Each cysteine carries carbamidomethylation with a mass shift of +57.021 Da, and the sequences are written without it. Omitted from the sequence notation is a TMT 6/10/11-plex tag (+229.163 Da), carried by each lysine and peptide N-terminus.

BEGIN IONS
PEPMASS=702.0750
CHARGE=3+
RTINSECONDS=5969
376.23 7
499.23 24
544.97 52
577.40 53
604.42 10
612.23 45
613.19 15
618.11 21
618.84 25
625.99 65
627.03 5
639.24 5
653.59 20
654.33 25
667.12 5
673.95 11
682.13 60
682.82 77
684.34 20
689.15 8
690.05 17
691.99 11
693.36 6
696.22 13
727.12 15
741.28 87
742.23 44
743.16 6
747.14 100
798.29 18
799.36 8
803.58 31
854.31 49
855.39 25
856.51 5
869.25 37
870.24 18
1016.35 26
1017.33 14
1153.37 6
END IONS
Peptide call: LIGLDIPHFAADLPLNR
Certainty: almost certain
Modifications: only the fixed ones | Calculated monoisotopic mass: 2103.2043 Da | Precursor mass error: -0.6 ppm | Share of listed intensity explained: 81% | Residues the ladder does not order: L1-D5, P14-R17
Explained peaks: {"499.23": "y4", "612.23": "y5", "727.12": "y6", "798.29": "y7", "869.25": "y8", "1016.35": "y9", "1153.37": "y10", "577.40": "y10++", "625.99": "y11++", "682.82": "y12++", "741.28": "b5", "854.31": "b6", "544.97": "b8++", "618.84": "b9++", "654.33": "b10++", "689.15": "b11++", "747.14": "b12++", "803.58": "b13++", "696.22": "precursor-H2O+++", "613.19": "y5 isotope", "742.23": "b5 isotope", "799.36": "y7 isotope", "855.39": "b6 isotope", "870.24": "y8 isotope", "1017.33": "y9 isotope"}

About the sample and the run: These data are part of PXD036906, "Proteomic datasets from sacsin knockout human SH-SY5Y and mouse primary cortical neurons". The sample was sourced from Mus musculus. The digestion used trypsin. Tandem mass spectra were obtained by CID. Fragment tolerance: 0.5 m/z.